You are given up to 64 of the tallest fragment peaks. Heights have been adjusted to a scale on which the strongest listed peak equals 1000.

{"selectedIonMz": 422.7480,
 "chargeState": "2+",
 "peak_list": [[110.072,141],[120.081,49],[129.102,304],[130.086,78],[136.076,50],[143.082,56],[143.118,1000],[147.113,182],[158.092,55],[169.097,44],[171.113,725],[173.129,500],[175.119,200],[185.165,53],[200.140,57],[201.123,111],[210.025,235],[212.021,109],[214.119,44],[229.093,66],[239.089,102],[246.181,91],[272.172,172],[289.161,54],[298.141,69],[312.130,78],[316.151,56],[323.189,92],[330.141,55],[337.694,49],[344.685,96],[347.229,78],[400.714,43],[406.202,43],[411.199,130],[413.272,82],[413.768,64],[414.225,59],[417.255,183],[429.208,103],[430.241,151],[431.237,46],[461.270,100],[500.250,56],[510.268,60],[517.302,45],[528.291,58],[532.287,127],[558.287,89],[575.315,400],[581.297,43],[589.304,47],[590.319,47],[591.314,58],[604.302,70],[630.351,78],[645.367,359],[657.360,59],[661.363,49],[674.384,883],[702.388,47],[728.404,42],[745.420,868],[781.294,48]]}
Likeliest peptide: VAVNNTVK
Estimated confidence: high, 99%
Formula: C36H65N11O12 | Mass error: +0.0 ppm | Backbone bonds with an ion: 7 of 7 | Source protein: Gram-negative porin family protein (C7S16_4440, A0AAW9CL64) | Termini: one end was not made by the enzyme | Residues the ladder does not order: none
Peak identities: y1-H2O (129.102), y1-NH3 (130.086), a2 (143.118), y1 (147.113), b2 (171.113), internal-TV-CO (173.129), internal-TV (201.123), internal-VN (214.119), internal-NN (229.093), y2 (246.181), internal-NNT-H2O (312.130), internal-NNT (330.141), y6 2+ (337.694), y3 (347.229), internal-VNNT (429.208), y4 (461.270), y5-NH3 (558.287), y5 (575.315), y6-NH3 (657.360), y6 (674.384), y7 (745.420)

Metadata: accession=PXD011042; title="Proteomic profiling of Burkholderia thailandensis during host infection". The study covers Homo sapiens and Burkholderia thailandensis. Recorded for this sample: extract: total lysate (input); fraction: gel band 10. Peptides were produced with trypsin as the protease. Data were collected on Q Exactive.